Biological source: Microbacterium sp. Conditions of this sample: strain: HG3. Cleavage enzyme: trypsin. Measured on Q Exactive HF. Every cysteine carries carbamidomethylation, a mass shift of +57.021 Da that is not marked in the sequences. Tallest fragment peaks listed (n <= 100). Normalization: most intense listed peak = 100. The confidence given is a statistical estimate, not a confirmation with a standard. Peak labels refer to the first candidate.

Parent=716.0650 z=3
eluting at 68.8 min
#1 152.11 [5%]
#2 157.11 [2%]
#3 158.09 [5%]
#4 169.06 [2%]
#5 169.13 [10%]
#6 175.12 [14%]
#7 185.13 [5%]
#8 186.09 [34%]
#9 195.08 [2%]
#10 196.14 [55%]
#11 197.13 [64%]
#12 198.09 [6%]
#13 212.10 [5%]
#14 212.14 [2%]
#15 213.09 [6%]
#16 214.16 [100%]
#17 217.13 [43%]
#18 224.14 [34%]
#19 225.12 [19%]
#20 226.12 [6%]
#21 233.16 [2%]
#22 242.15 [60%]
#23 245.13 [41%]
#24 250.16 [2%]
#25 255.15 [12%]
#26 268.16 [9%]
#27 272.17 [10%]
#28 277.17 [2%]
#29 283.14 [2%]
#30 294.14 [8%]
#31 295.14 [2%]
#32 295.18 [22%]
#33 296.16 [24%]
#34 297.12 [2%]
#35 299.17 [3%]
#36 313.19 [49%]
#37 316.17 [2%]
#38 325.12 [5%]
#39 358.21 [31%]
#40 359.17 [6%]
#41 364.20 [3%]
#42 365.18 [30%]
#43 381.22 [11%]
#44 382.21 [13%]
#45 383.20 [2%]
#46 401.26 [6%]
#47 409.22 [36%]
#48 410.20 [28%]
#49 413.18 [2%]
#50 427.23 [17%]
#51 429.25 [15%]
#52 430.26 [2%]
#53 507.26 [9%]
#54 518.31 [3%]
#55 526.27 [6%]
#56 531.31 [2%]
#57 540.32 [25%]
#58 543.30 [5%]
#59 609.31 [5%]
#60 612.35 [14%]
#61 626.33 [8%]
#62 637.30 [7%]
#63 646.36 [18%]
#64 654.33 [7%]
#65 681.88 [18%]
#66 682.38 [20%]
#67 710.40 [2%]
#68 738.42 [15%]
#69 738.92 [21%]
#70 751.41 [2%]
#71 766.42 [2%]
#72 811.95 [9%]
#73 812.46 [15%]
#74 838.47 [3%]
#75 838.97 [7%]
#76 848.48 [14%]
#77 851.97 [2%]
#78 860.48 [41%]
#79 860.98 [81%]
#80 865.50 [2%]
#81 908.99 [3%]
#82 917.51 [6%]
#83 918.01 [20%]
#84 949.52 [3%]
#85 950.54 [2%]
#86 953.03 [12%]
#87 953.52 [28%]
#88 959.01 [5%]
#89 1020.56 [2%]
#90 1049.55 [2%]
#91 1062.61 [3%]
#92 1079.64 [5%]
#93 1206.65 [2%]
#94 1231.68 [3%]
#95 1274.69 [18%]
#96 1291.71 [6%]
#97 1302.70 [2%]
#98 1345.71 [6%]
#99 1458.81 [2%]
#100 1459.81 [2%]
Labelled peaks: y1 +R at 175.12, y2 +P at 272.17, y6 at 612.35, y8 +PR at 865.50, y10 +LT at 1079.64, y10 2+ at 540.32, y12 +PD at 1291.71, y12 2+ at 646.36, y13 2+ +A at 681.88, y14 2+ +L at 738.42, y15 2+ +F at 811.95, y16 2+ +P at 860.48, y17 2+ +N at 917.51, y18 2+ +A at 953.03, b2 +QL at 242.15, b3 +A at 313.19, b4 +N at 427.23, b16 2+ at 851.97, y1-H2O at 157.11, y1-NH3 at 158.09, y2-NH3 at 255.15, y8-NH3 at 848.48, y9-NH3 at 949.52, y10-NH3 at 1062.61, y10-H2O 2+ at 531.31, y12-NH3 at 1274.69, y13-NH3 at 1345.71, y14-NH3 at 1458.81, y17-NH3 2+ at 908.99, b2-H2O at 224.14, b2-NH3 at 225.12, b3-H2O at 295.18, b3-NH3 at 296.16, b4-H2O at 409.22, b4-NH3 at 410.20, b5-NH3 at 507.26, b6-NH3 at 654.33, b7-H2O at 766.42, b10-H2O at 1049.55, a2 at 214.16, internal-LA at 185.13, internal-AN at 186.09, internal-NP at 212.10, internal-PD at 213.09, internal-PF-CO at 217.13, internal-PF at 245.13, internal-ANP at 283.14, internal-LAN at 299.17, internal-PFL at 358.21, internal-NPF at 359.17, internal-PFLA at 429.25, y13 2+ isotope at 682.38, y14 2+ isotope at 738.92, y15 2+ isotope at 812.46, y16 2+ isotope at 860.98, y18 2+ isotope at 953.52, y14-NH3 isotope at 1459.81
Top hit: QLANPFLAPDLTPRPAATPR
Match probability: 99%
Other possibilities: none found
Modifications: none; Error: +1.7 ppm; Share of listed intensity explained: 75%; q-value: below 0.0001; Neutral mass: 2145.173 Da; Residues whose order the peaks leave open: Q1-L2, P9-D10, L11-T12, P13-R14, P15-A16, A17-T18